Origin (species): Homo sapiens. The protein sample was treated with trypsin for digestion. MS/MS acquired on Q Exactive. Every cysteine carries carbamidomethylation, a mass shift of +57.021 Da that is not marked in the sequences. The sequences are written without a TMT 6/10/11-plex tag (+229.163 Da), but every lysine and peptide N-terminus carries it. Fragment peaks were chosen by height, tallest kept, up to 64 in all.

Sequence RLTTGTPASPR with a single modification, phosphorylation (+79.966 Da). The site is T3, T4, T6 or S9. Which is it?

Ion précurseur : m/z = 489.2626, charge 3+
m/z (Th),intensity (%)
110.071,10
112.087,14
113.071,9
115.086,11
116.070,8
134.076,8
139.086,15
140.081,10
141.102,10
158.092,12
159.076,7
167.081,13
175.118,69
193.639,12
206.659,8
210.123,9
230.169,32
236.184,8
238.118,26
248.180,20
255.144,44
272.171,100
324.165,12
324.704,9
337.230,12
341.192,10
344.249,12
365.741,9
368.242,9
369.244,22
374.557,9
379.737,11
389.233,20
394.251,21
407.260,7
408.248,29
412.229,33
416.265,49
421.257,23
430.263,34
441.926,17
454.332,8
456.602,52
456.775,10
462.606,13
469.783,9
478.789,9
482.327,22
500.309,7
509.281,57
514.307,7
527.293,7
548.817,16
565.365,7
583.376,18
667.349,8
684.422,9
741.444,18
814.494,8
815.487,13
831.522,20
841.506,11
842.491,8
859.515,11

With the modification at S9, the peptide reads RLTTGTPAS[Phospho]PR. Modification at S9 explains b6^2+ at 430.263, b7^2+ at 478.789 and b6 at 859.515; modification at T6 does not. Judged by b5^2+ at 379.737, b6^2+ at 430.263 and b6 at 859.515, the fit is to S9 and not to T4. b5^2+ at 379.737, b6^2+ at 430.263 and b6 at 859.515 will fit S9 but will not fit T3.

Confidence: 0.99
Annotation:
175.118	y1
272.171	y2
193.639	b1^2+
379.737	b5^2+
859.515	b6
430.263	b6^2+
478.789	b7^2+
514.307	b8^2+
158.092	y1-NH3
255.144	y2-NH3
341.192	y3-H3PO4
412.229	y4-H3PO4
509.281	y5-H3PO4
667.349	y7-H3PO4
482.327	b2-NH3
583.376	b3-NH3
684.422	b4-NH3
741.444	b5-NH3
841.506	b6-H2O
842.491	b6-NH3
421.257	b6-H2O^2+
469.783	b7-H2O^2+
548.817	b9-H3PO4^2+
831.522	a6
456.602	precursor-H3PO4^3+
159.076	internal-TG
112.087	Imm-R-NH3
230.169	tag ion